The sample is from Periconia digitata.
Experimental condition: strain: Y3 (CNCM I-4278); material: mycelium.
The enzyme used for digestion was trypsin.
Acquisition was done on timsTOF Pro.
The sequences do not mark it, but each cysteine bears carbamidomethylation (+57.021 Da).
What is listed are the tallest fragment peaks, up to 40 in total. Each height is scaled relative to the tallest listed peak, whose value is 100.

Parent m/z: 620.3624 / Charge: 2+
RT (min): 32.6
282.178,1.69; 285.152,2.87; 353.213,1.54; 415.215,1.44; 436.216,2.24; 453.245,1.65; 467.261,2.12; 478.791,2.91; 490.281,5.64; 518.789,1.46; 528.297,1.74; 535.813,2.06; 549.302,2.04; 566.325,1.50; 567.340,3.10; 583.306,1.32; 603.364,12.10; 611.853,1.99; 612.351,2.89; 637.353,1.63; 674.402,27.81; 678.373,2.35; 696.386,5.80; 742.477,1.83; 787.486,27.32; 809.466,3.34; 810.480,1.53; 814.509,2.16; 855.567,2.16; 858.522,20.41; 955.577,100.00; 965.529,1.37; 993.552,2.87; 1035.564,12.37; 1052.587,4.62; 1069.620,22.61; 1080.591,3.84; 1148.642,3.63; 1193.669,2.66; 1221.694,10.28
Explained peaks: 282.178 int(PAL), 285.152 b3, 353.213 int(PALA), 415.215 int(AITE), 436.216 b5-NH3, 453.245 b5, 490.281 y4, 549.302 b6-NH3, 566.325 b6, 603.364 y5, 611.853 precursor-NH3++, 612.351 precursor-NH3++ isotope, 637.353 b7, 674.402 y6, 787.486 y7, 858.522 y8, 955.577 y9, 1052.587 y10-NH3, 1069.620 y10
Rank 1: GLNPALAITEIK (99%)
Modified residues: none
Chemical formula: C56H98N14O17
Share of listed intensity explained: 77%
Backbone bonds with an ion: 7 of 11
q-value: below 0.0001
Protein: Succinate dehydrogenase [ubiquinone] iron-sulfur subunit, mitochondrial (PDIGIT_LOCUS14779, A0A9W4USW5)
Protein positions: 292-303
Species: Periconia digitata
Precursor neutral mass: 1238.710 Da
Stretches of unproven order: G1-L2, T9-K12